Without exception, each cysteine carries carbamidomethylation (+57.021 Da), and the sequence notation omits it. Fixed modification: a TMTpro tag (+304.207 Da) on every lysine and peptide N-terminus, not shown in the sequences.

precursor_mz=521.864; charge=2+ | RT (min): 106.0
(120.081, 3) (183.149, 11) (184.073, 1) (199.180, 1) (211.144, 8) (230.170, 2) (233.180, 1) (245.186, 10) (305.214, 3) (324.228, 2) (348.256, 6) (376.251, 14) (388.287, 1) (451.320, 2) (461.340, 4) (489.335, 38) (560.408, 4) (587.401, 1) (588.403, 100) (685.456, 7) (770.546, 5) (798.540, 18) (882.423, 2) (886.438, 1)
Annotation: 245.186 [y2+ +LL], 376.251 [b1+ +A], 489.335 [b2+ +I], 588.403 [b3+ +V], 685.456 [b4+ +P], 798.540 [b5+ +I], 348.256 [a1+], 461.340 [a2+], 560.408 [a3+], 770.546 [a5+], 183.149 [internal PI-CO], 211.144 [internal PI], 324.228 [internal PIL], 305.214 [tag ion]
Match: AIVPILL
Posterior probability: 0.90
Chemical formula: C45[13C]7H92N8[15N]2O11
Monoisotopic mass: 1041.7123 Da
Bond coverage: 5 of 6
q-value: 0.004
Observed mass: 1041.713 Da

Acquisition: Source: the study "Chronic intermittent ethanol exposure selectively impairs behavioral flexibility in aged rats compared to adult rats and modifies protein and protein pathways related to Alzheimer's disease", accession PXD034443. Sample organism: Rattus norvegicus. The sample: material: hippocampus; time: aged (70 weeks old at start); tmt mix: ethanol gavage and water gavage rats; fraction: 18. Enzymatic digestion was performed using trypsin. The measurements were made on Q Exactive HF.